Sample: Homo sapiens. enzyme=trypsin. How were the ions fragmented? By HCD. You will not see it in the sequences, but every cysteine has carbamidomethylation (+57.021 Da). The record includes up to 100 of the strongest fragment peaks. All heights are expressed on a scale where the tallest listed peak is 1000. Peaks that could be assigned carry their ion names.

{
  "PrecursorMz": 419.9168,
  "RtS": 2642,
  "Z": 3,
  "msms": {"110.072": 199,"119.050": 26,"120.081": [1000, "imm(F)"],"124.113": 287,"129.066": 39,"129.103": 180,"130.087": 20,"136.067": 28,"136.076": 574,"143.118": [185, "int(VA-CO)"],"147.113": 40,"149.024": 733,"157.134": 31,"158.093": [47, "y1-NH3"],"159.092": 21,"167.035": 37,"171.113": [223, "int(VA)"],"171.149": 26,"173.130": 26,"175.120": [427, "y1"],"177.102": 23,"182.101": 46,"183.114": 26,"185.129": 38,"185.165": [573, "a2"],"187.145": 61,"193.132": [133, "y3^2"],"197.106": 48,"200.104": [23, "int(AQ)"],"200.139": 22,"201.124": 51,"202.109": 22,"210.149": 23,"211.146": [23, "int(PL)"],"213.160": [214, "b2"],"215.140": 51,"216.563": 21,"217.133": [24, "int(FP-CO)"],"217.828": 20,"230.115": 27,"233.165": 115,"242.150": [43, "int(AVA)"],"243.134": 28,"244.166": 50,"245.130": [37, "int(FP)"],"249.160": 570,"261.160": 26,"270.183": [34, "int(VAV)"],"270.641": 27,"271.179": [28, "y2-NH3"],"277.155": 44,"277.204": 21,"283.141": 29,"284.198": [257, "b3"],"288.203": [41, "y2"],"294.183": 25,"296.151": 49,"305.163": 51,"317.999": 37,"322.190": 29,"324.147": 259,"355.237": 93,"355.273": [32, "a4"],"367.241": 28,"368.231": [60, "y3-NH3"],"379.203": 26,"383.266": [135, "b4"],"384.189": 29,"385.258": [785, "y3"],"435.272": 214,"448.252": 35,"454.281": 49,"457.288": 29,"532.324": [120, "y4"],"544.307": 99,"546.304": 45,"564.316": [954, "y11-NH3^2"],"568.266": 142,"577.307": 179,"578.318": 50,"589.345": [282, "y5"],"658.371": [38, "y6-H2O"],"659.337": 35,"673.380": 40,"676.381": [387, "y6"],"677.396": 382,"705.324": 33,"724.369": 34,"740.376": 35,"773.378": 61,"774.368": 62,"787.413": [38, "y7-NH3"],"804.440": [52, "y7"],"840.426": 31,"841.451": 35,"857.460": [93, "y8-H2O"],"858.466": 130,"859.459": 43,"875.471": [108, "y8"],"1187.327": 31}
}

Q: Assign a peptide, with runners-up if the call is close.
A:
  LVAVAQSGFPLR (firm)